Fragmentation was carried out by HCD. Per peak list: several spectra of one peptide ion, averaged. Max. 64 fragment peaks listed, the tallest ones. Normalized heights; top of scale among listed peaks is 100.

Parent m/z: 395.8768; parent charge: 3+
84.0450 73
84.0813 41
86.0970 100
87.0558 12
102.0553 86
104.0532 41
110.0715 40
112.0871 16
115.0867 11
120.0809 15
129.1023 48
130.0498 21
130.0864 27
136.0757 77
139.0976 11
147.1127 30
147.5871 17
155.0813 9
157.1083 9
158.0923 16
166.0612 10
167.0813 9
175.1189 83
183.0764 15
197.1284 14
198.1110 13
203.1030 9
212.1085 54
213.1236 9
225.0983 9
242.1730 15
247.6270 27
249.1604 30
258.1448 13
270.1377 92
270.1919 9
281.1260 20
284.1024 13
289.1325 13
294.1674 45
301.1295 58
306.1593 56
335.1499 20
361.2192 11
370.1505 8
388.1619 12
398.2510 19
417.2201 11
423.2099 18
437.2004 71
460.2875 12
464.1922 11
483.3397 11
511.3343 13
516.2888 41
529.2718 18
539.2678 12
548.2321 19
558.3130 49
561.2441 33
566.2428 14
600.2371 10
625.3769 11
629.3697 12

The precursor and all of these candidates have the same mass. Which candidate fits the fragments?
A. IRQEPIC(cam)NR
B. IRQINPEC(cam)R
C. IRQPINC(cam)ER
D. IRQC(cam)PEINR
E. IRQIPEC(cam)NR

IRQINPEC(cam)R, option B.

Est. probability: 0.99
Annotated peaks: {"immonium E-H2O": 84.0450, "immonium L/I": 86.0970, "immonium N": 87.0558, "immonium E": 102.0553, "immonium R-NH3": 112.0871, "y(1)-H2O": 157.1083, "y(1)-NH3": 158.0923, "y(1)": 175.1189, "b(2)": 270.1919, "y(4)^2+": 281.1260, "y(2)": 335.1499, "b(3)": 398.2510, "y(3)": 464.1922, "a(4)": 483.3397, "b(4)": 511.3343, "y(4)": 561.2441, "b(5)": 625.3769}